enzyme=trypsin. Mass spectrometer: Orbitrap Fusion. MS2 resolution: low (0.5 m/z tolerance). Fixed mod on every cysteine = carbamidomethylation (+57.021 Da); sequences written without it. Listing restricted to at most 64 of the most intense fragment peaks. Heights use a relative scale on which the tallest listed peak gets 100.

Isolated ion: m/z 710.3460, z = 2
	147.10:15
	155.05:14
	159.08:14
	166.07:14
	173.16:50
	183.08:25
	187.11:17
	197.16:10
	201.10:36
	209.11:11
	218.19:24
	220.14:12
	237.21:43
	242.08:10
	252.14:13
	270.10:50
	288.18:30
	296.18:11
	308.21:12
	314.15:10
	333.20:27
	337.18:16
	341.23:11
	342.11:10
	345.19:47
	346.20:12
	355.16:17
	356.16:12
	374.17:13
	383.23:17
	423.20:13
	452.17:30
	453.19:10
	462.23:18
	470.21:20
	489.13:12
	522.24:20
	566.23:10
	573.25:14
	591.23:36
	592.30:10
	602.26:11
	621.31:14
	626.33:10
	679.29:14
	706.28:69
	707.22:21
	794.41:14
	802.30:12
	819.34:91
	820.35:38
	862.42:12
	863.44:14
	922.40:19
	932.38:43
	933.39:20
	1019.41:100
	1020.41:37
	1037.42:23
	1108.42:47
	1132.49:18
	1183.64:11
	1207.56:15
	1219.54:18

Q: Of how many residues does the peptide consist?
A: A total of 13 residues.

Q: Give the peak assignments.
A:
mz,ion
147.10,y1
218.19,y2
333.20,y3
462.23,y4
591.23,y5
706.28,y6
819.34,y7
932.38,y8
1019.41,y9
1132.49,y10
1219.54,y11
201.10,b2
288.18,b3
573.25,y5-H2O
802.30,y7-NH3
183.08,b2-H2O
270.10,b3-H2O
383.23,b4-H2O
470.21,b5-H2O
173.16,a2
592.30,y5 13C
707.22,y6 13C
820.35,y7 13C
933.39,y8 13C
1020.41,y9 13C

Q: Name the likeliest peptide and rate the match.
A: EASLSLLDEEDAK - 99%